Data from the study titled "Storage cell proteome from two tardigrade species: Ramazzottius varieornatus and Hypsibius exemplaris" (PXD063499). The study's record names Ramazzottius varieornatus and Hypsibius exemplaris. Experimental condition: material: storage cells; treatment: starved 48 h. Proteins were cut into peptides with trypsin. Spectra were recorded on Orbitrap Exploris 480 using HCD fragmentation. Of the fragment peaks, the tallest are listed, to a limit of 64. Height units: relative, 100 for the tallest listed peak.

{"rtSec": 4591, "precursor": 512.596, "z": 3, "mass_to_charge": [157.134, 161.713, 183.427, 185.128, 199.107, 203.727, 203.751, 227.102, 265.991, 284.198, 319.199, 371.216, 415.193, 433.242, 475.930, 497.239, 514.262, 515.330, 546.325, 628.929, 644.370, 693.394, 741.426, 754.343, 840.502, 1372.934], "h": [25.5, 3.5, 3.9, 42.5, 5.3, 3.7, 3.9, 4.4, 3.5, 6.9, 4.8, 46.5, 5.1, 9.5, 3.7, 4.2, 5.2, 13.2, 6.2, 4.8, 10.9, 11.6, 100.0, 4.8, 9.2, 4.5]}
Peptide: TAQNVEEAFINTAK (0.90)
Molecular formula: C66H106N18O24; Explained intensity: 15%; Backbone bonds with an ion: 6 of 13; Observed mass: 1534.766 Da; Order taken from the database: T1-N4, E6-A8, T12-K14
Labelled peaks: y3 (319.20), b4 (415.19), y4 (433.24), b5-NH3 (497.24), b5 (514.26), y5 (546.33), y6 (693.39), b7-H2O (754.34)